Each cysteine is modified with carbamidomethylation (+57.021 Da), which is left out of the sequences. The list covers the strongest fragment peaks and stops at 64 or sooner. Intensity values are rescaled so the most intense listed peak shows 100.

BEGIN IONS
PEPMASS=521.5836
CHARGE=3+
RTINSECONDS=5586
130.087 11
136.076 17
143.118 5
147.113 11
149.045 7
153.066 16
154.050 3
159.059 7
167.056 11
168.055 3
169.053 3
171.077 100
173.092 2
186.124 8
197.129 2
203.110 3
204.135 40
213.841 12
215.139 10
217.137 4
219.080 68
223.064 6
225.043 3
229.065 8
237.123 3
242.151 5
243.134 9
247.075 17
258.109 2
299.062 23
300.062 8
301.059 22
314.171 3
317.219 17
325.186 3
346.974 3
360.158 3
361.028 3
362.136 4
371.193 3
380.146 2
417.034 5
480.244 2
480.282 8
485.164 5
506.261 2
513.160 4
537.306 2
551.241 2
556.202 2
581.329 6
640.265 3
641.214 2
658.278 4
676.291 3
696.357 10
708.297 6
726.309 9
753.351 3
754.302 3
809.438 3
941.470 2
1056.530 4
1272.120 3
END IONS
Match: DMLEAGILDTYLGK with an aluminium ion in place of three protons (+23.958 Da) (unlocalised) (prob. 90%)
Organism: Homo sapiens; Precursor neutral mass: 1561.729 Da
Annotation:
- y1-NH3, 130.087
- imm Y, 136.076
- y1, 147.113
- y2-H2O, 186.124
- y2, 204.135
- a2, 219.080
- b2-H2O, 229.065
- int AGI, 242.151
- b2, 247.075
- y3, 317.219
- b3, 360.158
- int DTY-H2O, 362.136
- int DTY, 380.146
- y4, 480.282
- a4, 485.164
- b4, 513.160
- y5, 581.329
- b6, 641.214
- y6, 696.357
- a7, 726.309
- b7, 754.302
- y7, 809.438

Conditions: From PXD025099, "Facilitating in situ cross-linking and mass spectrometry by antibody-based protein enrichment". Sample: Homo sapiens. Conditions of this sample: treatment: no cross-linker; extract: anti-CCT antibody immunoprecipitation. Protein cleavage by trypsin. Instrument and fragmentation method: Q Exactive HF, HCD.